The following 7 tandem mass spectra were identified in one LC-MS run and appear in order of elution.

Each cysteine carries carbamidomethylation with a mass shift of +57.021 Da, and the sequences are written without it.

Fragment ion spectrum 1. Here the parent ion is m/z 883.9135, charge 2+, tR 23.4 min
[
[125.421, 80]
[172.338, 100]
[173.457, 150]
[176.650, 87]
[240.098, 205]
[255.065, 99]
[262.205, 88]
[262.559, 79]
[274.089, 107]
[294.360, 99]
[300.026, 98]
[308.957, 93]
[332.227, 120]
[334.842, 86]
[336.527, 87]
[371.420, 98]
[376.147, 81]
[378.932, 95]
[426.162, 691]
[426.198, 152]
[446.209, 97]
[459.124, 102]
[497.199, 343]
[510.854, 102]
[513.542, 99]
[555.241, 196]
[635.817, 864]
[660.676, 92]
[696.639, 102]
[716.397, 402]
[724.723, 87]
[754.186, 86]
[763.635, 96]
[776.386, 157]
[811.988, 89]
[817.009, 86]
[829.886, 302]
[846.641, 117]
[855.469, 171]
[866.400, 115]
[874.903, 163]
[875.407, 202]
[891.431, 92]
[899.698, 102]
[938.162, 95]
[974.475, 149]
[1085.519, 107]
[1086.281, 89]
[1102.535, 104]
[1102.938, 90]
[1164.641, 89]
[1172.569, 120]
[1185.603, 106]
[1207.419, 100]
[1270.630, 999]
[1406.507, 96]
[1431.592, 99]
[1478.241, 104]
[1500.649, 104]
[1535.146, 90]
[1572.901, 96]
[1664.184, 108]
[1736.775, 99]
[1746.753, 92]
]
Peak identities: 332.227 -> y3 +GKK | 716.397 -> y7 | 974.475 -> y9 +EE | 1102.535 -> y10 +Q | 1270.630 -> y12 +PA | 635.817 -> y12^2 | 240.098 -> b2 +[-17.0265]-QQ | 426.162 -> b4 +EG | 497.199 -> b5 +A | 1085.519 -> y10-17 | 874.903 -> precursor-18^2 | 875.407 -> precursor-17^2 | 426.198 -> int. PAQE | 555.241 -> int. PAQEE
Best candidate: [-17.0265]-QQEGAPAQEEPSAEGKK (confidence 0.90)
Monoisotopic mass: 1765.8119 Da
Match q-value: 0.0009
Protein's organism: Dehalococcoides mccartyi

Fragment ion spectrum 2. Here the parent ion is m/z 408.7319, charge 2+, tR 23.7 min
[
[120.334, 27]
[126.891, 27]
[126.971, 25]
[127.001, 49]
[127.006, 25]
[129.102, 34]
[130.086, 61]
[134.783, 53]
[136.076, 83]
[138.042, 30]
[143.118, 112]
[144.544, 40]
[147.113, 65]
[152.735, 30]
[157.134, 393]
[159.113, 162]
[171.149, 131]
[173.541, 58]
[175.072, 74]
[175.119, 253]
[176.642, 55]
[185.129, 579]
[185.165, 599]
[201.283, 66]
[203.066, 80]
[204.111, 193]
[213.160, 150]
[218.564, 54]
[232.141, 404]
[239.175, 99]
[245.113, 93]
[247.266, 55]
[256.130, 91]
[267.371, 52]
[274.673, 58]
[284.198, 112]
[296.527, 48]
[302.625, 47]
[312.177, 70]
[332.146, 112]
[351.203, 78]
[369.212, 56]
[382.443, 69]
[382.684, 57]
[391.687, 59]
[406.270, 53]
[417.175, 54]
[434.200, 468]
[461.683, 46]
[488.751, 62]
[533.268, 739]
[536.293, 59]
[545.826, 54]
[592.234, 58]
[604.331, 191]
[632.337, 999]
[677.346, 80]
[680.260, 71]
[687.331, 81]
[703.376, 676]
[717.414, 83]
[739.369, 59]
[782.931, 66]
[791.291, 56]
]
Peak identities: 175.119 -> y1 +R | 232.141 -> y2 +G | 434.200 -> y4 +SD | 533.268 -> y5 +V | 632.337 -> y6 +V | 703.376 -> y7 +A | 185.129 -> b2 +IA | 284.198 -> b3 +V | 417.175 -> y4-17 | 157.134 -> a2 | 175.072 -> int. SD-28 | 203.066 -> int. SD
Best candidate: IAVVSDGR (confidence 0.99)
Monoisotopic mass: 815.4501 Da
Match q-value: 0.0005
Protein's organism: Dehalococcoides mccartyi

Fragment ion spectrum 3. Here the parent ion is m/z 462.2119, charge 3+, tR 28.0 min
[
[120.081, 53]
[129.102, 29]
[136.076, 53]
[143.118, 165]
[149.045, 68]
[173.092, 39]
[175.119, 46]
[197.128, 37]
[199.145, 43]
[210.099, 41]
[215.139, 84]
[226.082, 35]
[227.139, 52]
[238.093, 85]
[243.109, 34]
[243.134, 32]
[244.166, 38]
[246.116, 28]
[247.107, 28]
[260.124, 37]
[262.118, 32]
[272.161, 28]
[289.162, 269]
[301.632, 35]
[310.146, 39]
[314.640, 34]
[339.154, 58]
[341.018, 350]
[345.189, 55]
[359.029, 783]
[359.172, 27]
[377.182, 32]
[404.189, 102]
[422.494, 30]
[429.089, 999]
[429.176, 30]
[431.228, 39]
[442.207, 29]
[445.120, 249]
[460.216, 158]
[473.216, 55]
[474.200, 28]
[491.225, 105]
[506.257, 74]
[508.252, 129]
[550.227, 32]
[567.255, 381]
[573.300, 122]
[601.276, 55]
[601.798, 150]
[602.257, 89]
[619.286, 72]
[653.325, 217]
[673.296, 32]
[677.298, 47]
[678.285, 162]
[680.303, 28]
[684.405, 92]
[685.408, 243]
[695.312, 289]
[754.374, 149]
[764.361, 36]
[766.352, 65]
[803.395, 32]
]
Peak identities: 175.119 -> y1 +R | 289.162 -> y2 +N | 404.189 -> y3 +D | 567.255 -> y4 +Y | 695.312 -> y5 +Q | 766.352 -> y6 +A | 377.182 -> b3 +QTF | 491.225 -> b4 +N | 619.286 -> b5 +Q | 550.227 -> y4-17 | 677.298 -> y5-18 | 678.285 -> y5-17 | 339.154 -> y5-18^2 | 359.172 -> b3-18 | 473.216 -> b4-18 | 474.200 -> b4-17 | 601.276 -> b5-18 | 602.257 -> b5-17 | 673.296 -> b6-17 | 442.207 -> int. NQAQ | 120.081 -> Imm-F | 136.076 -> Imm-Y
Best candidate: QTFNQAQYDNR (confidence 0.99)
Monoisotopic mass: 1383.6167 Da
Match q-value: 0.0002

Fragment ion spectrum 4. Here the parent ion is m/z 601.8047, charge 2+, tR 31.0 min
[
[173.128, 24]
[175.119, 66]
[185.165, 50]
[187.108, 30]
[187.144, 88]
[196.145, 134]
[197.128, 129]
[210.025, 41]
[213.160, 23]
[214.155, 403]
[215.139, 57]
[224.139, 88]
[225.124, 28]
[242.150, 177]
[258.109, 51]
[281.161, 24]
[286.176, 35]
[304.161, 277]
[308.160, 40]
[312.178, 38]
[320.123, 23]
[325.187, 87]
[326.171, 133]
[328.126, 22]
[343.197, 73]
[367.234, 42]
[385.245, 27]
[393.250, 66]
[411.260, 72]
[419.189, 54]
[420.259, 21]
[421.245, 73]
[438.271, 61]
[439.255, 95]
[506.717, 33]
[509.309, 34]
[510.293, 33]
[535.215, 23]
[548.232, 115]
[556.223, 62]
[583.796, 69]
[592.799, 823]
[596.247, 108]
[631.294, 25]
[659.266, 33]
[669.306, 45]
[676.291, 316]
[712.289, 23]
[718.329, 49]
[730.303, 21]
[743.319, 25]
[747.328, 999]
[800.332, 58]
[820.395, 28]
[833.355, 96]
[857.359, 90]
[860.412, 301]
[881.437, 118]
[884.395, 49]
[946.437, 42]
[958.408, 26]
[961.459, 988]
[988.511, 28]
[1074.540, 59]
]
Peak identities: 175.119 -> y1 +R | 304.161 -> y2 +E | 419.189 -> y3 +D | 548.232 -> y4 +E | 676.291 -> y5 +Q | 747.328 -> y6 +A | 860.412 -> y7 +I | 961.459 -> y8 +T | 1074.540 -> y9 +I | 242.150 -> b2 +QI | 343.197 -> b3 +T | 659.266 -> y5-17 | 730.303 -> y6-17 | 224.139 -> b2-18 | 225.124 -> b2-17 | 325.187 -> b3-18 | 326.171 -> b3-17 | 438.271 -> b4-18 | 439.255 -> b4-17 | 509.309 -> b5-18 | 510.293 -> b5-17 | 881.437 -> b8-18 | 214.155 -> a2 | 592.799 -> precursor-18^2 | 187.144 -> int. IT-28 | 197.128 -> int. IT-18 | 215.139 -> int. IT | 258.109 -> int. QE | 286.176 -> int. TIA
Best candidate: QITIAQEDER (confidence 0.99)
Monoisotopic mass: 1201.5939 Da
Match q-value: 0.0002
Protein's organism: Dehalococcoides mccartyi

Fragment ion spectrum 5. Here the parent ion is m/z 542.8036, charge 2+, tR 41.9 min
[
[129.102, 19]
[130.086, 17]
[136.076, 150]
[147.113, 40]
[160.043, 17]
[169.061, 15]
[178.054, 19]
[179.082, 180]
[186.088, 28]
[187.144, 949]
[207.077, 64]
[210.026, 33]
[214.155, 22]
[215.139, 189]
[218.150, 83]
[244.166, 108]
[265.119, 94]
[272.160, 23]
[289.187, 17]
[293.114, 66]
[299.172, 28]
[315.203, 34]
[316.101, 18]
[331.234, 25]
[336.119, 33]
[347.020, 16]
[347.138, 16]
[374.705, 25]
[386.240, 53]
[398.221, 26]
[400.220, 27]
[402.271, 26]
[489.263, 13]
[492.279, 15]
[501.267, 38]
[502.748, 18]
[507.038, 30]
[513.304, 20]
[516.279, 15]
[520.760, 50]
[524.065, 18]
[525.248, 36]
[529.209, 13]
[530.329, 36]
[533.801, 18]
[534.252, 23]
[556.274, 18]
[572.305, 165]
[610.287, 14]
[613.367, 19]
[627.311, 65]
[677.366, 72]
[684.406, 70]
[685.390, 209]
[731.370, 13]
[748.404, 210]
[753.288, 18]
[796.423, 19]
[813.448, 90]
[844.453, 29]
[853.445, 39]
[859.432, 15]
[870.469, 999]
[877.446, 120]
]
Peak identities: 147.113 -> y1 +K | 244.166 -> y2 +P | 315.203 -> y3 +A | 386.240 -> y4 +A | 501.267 -> y5 +D | 572.305 -> y6 +A | 685.390 -> y7 +L | 813.448 -> y8 +Q | 870.469 -> y9 +G | 492.279 -> y10^2 +I | 215.139 -> b2 +TI | 272.160 -> b3 +G | 400.220 -> b4 +Q | 513.304 -> b5 +L | 129.102 -> y1-18 | 130.086 -> y1-17 | 796.423 -> y8-17 | 398.221 -> y8-18^2 | 853.445 -> y9-17 | 187.144 -> a2 | 533.801 -> precursor-18^2 | 186.088 -> int. GQ | 299.172 -> int. IGQ
Best candidate: TIGQLADAAPK (confidence 0.99)
Monoisotopic mass: 1083.5924 Da
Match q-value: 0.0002
Protein's organism: Dehalococcoides mccartyi

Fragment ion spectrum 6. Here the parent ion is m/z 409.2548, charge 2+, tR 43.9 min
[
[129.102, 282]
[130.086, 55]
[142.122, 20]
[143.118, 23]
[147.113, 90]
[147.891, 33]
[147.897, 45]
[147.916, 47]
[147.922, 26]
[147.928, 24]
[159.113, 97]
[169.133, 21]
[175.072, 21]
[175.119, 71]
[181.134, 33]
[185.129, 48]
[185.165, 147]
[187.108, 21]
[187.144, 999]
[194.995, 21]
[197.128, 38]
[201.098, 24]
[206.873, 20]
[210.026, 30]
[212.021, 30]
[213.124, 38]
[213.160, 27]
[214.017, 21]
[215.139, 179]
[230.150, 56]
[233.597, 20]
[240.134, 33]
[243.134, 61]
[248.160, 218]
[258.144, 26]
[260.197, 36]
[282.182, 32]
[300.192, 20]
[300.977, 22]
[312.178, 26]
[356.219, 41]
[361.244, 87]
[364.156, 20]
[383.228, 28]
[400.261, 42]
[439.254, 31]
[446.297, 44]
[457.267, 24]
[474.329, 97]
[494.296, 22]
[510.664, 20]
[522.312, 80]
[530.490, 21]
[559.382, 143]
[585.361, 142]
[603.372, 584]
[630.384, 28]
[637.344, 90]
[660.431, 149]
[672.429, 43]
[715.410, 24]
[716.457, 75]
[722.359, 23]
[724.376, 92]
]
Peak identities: 147.113 -> y1 +K | 248.160 -> y2 +T | 361.244 -> y3 +L | 474.329 -> y4 +L | 603.372 -> y5 +E | 716.457 -> y6 +I | 215.139 -> b2 +TI | 457.267 -> b4 +EL | 129.102 -> y1-18 | 130.086 -> y1-17 | 230.150 -> y2-18 | 585.361 -> y5-18 | 197.128 -> b2-18 | 439.254 -> b4-18 | 187.144 -> a2 | 243.134 -> int. IE | 356.219 -> int. IEL
Best candidate: TIELLTK (confidence 0.95)
Monoisotopic mass: 816.4957 Da
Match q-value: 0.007
Protein's organism: Dehalococcoides mccartyi

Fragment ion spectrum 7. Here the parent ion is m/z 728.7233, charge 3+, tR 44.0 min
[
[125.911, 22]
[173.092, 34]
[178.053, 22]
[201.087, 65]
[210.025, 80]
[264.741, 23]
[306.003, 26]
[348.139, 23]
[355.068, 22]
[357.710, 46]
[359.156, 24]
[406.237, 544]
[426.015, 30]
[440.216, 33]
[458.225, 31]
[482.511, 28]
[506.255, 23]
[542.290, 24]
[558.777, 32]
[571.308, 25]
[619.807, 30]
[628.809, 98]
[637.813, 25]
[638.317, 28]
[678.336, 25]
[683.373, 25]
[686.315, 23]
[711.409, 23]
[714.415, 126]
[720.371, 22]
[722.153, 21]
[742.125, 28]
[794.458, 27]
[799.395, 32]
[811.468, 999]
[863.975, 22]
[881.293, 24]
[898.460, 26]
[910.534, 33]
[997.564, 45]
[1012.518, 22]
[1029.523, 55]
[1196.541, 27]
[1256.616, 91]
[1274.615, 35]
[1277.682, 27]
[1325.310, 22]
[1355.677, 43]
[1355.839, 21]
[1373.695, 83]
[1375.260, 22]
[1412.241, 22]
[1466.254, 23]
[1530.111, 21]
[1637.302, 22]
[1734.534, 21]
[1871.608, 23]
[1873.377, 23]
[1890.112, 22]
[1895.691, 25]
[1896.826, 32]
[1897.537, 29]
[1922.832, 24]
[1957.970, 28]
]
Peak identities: 714.415 -> y7 | 357.710 -> y7^2 | 811.468 -> y8 +P | 406.237 -> y8^2 | 910.534 -> y9 +V | 997.564 -> y10 +S | 863.975 -> y17^2 | 201.087 -> b2 +AE | 359.156 -> b4 +AS | 458.225 -> b5 +V | 571.308 -> b6 +I | 1029.523 -> b10 | 558.777 -> b11^2 +S | 1274.615 -> b13 +AS | 637.813 -> b13^2 | 1373.695 -> b14 +V | 440.216 -> b5-18 | 506.255 -> b10-18^2 | 1256.616 -> b13-18 | 628.809 -> b13-18^2 | 1355.677 -> b14-18 | 678.336 -> b14-18^2 | 173.092 -> a2 | 638.317 -> b13^2 isotope
Best candidate: AEASVINKSESASVPPVAQTAK (confidence 0.90)
Monoisotopic mass: 2183.1434 Da
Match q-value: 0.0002
Protein's organism: Dehalococcoides mccartyi

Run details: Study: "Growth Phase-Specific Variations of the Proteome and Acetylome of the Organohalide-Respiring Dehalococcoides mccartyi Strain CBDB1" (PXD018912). Sampled organism(s): Dehalococcoides mccartyi CBDB1. Sample conditions: strain: CBDB1; material: cells; medium: carbonate-buffered synthetic medium with acetate, hydrogen and 1,2,3-trichlorobenzene. The proteins underwent trypsin digestion.